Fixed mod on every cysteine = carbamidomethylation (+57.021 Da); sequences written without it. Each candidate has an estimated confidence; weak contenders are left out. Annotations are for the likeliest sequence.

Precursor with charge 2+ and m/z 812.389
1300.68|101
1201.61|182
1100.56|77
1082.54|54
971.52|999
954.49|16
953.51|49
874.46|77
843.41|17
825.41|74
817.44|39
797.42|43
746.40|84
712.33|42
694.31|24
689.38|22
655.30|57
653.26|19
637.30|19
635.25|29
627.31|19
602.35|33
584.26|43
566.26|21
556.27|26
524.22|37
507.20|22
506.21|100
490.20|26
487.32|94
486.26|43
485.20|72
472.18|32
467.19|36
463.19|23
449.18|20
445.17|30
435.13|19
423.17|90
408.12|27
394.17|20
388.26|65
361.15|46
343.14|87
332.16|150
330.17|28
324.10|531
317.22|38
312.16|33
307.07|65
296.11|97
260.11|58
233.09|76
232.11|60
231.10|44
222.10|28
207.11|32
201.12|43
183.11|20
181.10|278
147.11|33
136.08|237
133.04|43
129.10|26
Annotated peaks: 147.11 -> y1, 317.22 -> y3, 388.26 -> y4, 487.32 -> y5, 602.35 -> y6, 689.38 -> y7, 746.40 -> y8, 817.44 -> y9, 874.46 -> y10, 971.52 -> y11, 486.26 -> y11++, 1100.56 -> y12, 1201.61 -> y13, 1300.68 -> y14, 324.10 -> b2, 423.17 -> b3, 524.22 -> b4, 653.26 -> b5, 129.10 -> y1-H2O, 953.51 -> y11-H2O, 954.49 -> y11-NH3, 1082.54 -> y12-H2O, 506.21 -> b4-H2O, 635.25 -> b5-H2O, 296.11 -> a2, 183.11 -> int. VT-H2O, 201.12 -> int. VT, 231.10 -> int. TE, 232.11 -> int. CV-CO, 260.11 -> int. CV, 312.16 -> int. VTE-H2O, 330.17 -> int. VTE, 343.14 -> int. CVT-H2O, 361.15 -> int. CVT, 485.20 -> int. PGAGSD, 490.20 -> int. CVTE, 133.04 -> immonium C(cam), 136.08 -> immonium Y
Ranking:
1. YCVTEPGAGSDVAGIK (prob. 99%)
Mods: only the fixed ones; Calculated mass: 1622.7610 Da; Backbone bonds with an ion: 13 of 15; Order not fixed by the main ion series: Y1-C2, G14-I15

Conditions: The sample originates from Homo sapiens. Recorded for this sample: material: liver tissue; method: LC-MS/MS, Q Exactive HF. The spectra were recorded with HCD fragmentation.